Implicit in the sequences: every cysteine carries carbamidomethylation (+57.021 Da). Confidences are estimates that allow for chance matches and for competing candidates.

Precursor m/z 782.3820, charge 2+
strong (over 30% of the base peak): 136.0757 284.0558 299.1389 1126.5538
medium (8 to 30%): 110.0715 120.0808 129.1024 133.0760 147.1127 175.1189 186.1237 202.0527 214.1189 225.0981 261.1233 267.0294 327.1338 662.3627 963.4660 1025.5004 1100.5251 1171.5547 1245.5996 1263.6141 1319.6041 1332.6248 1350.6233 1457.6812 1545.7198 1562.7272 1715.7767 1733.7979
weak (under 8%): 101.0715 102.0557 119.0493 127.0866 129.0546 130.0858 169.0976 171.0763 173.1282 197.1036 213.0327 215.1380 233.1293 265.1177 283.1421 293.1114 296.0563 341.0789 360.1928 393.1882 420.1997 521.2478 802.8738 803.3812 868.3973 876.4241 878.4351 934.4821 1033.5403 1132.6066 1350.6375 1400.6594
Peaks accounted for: 175.12 -> y1 | 662.36 -> y6 | 878.44 -> y8 | 1025.50 -> y9 | 1126.55 -> y10 | 1263.61 -> y11 | 1350.64 -> y12 | 214.12 -> b2 | 1245.60 -> y11-H2O | 1332.62 -> y12-H2O | 283.14 -> b3-H2O | 420.20 -> b4-H2O | 521.25 -> b5-H2O | 186.12 -> a2 | 110.07 -> immonium H | 120.08 -> immonium F | 136.08 -> immonium Y
Top hit: NVSHTFTDYGPGLR
Probability correct: 99%
Protein match: F-box only protein 2 (fbxo2, B0BLX4)
Location: 133-146
Observed mass: 1562.749 Da
Order not fixed by the main ion series: N1-V2, T7-D8, Y9-L13

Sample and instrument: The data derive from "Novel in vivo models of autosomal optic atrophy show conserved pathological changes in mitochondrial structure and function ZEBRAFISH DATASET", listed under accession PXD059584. Species of origin: Danio rerio. Experimental condition: material: larval heads. Cleavage enzyme: trypsin. Instrument for these spectra: Q Exactive. These are deconvoluted peaks, so an ion of higher charge, the precursor included, can appear at its 1+ m/z.